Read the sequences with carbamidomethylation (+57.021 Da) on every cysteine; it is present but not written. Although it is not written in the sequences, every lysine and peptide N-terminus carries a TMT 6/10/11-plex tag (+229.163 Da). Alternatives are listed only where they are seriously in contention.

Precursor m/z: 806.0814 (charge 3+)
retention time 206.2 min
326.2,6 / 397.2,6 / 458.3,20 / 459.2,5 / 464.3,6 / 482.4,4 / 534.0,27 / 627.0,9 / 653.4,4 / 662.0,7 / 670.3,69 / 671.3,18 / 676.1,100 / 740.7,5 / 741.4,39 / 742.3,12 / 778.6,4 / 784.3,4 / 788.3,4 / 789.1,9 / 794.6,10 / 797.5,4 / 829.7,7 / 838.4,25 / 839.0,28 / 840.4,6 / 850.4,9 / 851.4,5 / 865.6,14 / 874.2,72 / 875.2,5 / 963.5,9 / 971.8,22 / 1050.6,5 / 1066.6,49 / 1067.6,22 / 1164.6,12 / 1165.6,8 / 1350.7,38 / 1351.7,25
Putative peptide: ASGYLELSNWPEVAPDPSVR
P(correct): 90%
PTMs: only the fixed ones
Formula: C106[13C]4H167N26[15N]O34
Intensity explained: 82%
Backbone bonds with an ion: 9 of 19
Organism: Rattus norvegicus
Order not shown by the fragments: A1-E6, P11-E12, P15-D16, P17-R20
Ions assigned:
458.3 → y4
670.3 → y6
741.4 → y7
840.4 → y8
1066.6 → y10
534.0 → y10^2
627.0 → y11^2
850.4 → b6
963.5 → b7
482.4 → b7^2
1050.6 → b8
1164.6 → b9
1350.7 → b10
676.1 → b10^2
789.1 → b12^2
838.4 → b13^2
874.2 → b14^2
653.4 → y6-NH3
459.2 → y4 iso1
671.3 → y6 iso1
742.3 → y7 iso1
851.4 → b6 iso1
1067.6 → y10 iso1
1165.6 → b9 iso1
1351.7 → b10 iso1

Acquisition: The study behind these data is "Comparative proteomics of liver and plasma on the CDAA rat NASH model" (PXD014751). Organism: Rattus norvegicus. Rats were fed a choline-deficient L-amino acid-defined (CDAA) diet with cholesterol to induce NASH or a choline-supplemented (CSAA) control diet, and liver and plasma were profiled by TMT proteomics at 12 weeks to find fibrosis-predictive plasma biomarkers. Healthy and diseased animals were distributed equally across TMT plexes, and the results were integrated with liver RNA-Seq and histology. Recorded for this sample: strain: Han Wistar (RjHan:WI); time: 12 weeks on diet; diet: CDAA and CSAA animals mixed in one TMT plex. Digest: trypsin. These are CID spectra acquired on Orbitrap Fusion Lumos. Low-resolution MS/MS; allow 0.5 m/z on fragment masses.